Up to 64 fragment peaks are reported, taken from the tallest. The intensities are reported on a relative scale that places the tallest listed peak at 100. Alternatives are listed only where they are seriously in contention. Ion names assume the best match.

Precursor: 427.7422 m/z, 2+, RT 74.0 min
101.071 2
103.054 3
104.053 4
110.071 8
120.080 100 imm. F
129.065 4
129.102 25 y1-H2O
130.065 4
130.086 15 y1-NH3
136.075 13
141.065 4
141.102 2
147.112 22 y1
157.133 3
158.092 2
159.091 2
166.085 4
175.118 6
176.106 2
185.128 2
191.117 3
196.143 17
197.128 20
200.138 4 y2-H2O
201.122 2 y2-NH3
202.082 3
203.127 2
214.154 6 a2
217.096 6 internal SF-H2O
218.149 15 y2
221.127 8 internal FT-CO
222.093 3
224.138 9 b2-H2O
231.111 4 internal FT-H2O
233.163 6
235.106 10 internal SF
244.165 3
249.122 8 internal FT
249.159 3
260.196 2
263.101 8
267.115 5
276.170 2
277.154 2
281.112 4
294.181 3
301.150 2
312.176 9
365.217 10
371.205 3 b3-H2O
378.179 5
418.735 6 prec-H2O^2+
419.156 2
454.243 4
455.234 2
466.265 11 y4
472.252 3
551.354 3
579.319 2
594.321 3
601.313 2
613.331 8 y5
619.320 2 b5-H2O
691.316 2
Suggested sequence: [Delta:H(2)C(2)]-KSFFTAK, medium

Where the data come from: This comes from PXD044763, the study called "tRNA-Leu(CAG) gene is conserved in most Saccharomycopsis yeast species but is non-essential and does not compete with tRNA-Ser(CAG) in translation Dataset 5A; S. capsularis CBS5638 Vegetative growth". Sample: Saccharomycopsis capsularis. Sample details: strain: CBS5638; material: cells; time: 3 days (vegetative growth); medium: YPD agar. Enzyme used for proteolysis: trypsin. Run on Q Exactive, fragmented with HCD.